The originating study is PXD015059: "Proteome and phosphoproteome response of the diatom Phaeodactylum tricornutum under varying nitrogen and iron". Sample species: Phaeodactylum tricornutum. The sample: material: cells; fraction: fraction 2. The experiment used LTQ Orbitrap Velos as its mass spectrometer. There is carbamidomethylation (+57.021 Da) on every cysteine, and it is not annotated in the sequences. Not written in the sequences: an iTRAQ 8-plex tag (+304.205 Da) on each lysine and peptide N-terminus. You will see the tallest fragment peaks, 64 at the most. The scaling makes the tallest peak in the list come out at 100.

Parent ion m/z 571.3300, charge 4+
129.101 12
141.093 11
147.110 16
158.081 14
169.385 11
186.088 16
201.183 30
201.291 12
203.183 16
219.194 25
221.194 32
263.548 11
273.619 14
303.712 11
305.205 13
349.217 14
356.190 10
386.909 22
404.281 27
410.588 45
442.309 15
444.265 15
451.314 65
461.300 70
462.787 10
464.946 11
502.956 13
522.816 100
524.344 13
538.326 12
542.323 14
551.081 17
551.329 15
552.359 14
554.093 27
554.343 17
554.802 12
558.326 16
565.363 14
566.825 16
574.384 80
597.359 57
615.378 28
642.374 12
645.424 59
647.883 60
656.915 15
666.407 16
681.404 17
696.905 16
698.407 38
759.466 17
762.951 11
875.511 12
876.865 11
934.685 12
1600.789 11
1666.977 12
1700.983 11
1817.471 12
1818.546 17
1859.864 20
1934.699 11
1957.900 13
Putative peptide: VGLANQTTM[Oxidation]YKK
Certainty: very high
Molecular formula: C80[13C]21H172N25[15N]3O28S
Calculated mass: 2281.3232 Da
Precursor mass error: -14.1 ppm
Explained intensity: 38%
What each peak is: 451.31 y1, 442.31 y2++, 597.36 y4++, 647.88 y5++, 698.41 y6++, 404.28 b1, 461.30 b2, 574.38 b3, 645.42 b4, 759.47 b5, 565.36 y4-CH4SO++, 666.41 y6-CH4SO++, 566.83 precursor-H2O++++, 356.19 int. GLAN